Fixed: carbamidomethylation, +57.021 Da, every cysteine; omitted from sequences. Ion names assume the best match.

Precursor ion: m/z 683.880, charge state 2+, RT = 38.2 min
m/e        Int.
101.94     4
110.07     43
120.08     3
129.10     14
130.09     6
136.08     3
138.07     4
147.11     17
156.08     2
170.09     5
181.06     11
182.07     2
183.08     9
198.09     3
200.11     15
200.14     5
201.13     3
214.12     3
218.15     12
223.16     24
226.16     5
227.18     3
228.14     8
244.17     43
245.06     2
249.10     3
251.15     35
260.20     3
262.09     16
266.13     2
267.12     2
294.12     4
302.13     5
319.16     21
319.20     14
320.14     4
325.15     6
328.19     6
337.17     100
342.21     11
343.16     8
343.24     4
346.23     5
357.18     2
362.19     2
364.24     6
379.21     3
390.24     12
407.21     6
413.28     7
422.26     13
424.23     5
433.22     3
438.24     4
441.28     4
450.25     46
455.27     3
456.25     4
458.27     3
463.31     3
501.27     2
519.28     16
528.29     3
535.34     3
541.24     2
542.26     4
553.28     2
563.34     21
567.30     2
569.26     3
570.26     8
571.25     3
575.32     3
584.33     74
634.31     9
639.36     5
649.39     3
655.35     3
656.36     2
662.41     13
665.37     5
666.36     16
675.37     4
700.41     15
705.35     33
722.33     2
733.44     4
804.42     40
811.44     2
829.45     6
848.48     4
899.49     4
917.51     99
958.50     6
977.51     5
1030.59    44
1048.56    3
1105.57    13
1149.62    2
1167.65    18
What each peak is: 110.07: imm(H) | 129.10: y1-H2O | 130.09: y1-NH3 | 147.11: y1 | 183.08: b2-NH3 | 200.11: b2 | 200.14: y2-H2O | 201.13: y2-NH3 | 218.15: y2 | 223.16: int(HI-CO) | 227.18: int(IL) | 251.15: int(HI) | 266.13: int(QH) | 319.16: b3-H2O | 319.20: y3 | 320.14: b3-NH3 | 337.17: b3 | 364.24: int(HIL) | 379.21: int(QHI) | 390.24: y4 | 422.26: a4 | 433.22: b4-NH3 | 450.25: b4 | 463.31: int(HILV) | 501.27: y5-H2O | 519.28: y5 | 535.34: a5 | 563.34: b5 | 575.32: y11-H2O++ | 584.33: y11++ | 634.31: y6 | 639.36: y12-H2O++ | 662.41: b6 | 675.37: precursor-NH3++ | 705.35: y7 | 733.44: b7 | 804.42: y8 | 848.48: b8 | 899.49: y9-H2O | 917.51: y9 | 977.51: b9 | 1030.59: y10 | 1048.56: b10 | 1167.65: y11
Candidate peptides: {"AQHILVADEATAK": 0.99}
Mods: none | Intensity explained: 72% | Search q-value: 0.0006 | Precursor neutral mass: 1365.745 Da | Cleavage: one end was not made by the enzyme

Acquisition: Sample conditions: material: bacterial cells; medium: meat simulation medium; time: exponential growth phase. Protease: trypsin. Fragment spectra were generated by HCD and measured on Q Exactive HF-X.